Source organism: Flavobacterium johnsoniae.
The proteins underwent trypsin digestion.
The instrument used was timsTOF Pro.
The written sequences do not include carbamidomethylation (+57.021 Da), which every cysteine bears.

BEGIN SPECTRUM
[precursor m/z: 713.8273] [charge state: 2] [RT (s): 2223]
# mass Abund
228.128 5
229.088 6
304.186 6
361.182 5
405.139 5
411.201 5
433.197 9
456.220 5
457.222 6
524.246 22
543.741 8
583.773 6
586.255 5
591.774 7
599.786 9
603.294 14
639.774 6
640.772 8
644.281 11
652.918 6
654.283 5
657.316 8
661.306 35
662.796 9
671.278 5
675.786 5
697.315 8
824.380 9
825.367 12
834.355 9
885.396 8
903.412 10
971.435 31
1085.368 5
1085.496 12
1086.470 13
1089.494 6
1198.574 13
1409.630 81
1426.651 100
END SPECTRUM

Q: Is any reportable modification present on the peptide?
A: The answer is no.

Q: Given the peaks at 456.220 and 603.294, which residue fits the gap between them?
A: The spacing comes out at 147.074. That corresponds to phenylalanine (F), residue mass 147.068.

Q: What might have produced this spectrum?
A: NNLNFYHYGER
Confidence in the match: secure, 99%
Could also be: none

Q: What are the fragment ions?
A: 361.182: y3; 456.220: b4; 524.246: y4; 586.255: b5-NH3; 599.786: y9++; 603.294: b5; 644.281: y5-NH3; 661.306: y5; 824.380: y6; 885.396: b7-H2O; 903.412: b7; 971.435: y7; 1085.496: y8; 1198.574: y9; 1426.651: precursor

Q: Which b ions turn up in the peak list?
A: b4, b5 and b7.

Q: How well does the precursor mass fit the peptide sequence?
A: Calc. m/z 713.8286, error -1.8 ppm.

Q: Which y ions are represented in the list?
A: y3, y4, y5, y6, y7, y8 and y9.